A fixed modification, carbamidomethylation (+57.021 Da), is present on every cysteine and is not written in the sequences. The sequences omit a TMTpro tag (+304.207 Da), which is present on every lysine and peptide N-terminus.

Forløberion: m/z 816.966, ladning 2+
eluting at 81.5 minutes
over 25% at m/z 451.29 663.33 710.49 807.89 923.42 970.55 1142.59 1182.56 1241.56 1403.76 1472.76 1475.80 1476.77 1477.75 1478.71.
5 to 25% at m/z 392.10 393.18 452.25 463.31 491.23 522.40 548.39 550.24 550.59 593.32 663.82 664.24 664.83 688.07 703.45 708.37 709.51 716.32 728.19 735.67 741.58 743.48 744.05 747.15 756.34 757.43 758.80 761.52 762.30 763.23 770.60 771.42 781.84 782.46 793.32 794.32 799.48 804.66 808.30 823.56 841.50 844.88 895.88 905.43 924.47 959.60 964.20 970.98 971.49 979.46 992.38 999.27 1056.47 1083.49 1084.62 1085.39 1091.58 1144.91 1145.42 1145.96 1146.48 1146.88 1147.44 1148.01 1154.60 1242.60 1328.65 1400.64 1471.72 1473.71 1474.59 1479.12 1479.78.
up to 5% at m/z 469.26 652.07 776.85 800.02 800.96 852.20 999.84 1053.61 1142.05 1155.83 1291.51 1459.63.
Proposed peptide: SVGDFLCVK (firm, 99%)
Modified residues: only the fixed ones; Chemical formula: C61[13C]14H123N13[15N]4O20S; Cleavages seen: 8 of 8; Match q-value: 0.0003; Residues whose order the peaks leave open: none
What each peak is:
b1	392.10
b1 M+1	393.18
y1	451.29
y1 M+1	452.25
a2	463.31
b2	491.23
b3	548.39
y2	550.24
b4	663.33
y3	710.49
precursor-H2O^2	807.89
y4	823.56
b6-H2O	905.43
b6	923.42
b6 M+1	924.47
y5	970.55
b7	1083.49
b7 M+1	1084.62
y7	1142.59
a8	1154.60
b8	1182.56
y8	1241.56
y8 M+1	1242.60

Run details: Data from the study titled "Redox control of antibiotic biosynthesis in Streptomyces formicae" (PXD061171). Species: Streptomyces formicae. Sample conditions: material: whole-cell biomass; medium: SFM agar; time: 5 days growth. The digest was prepared with trypsin. Fragmentation: CID; instrument: Orbitrap Eclipse. The fragment scans are low resolution (about ±0.5 m/z).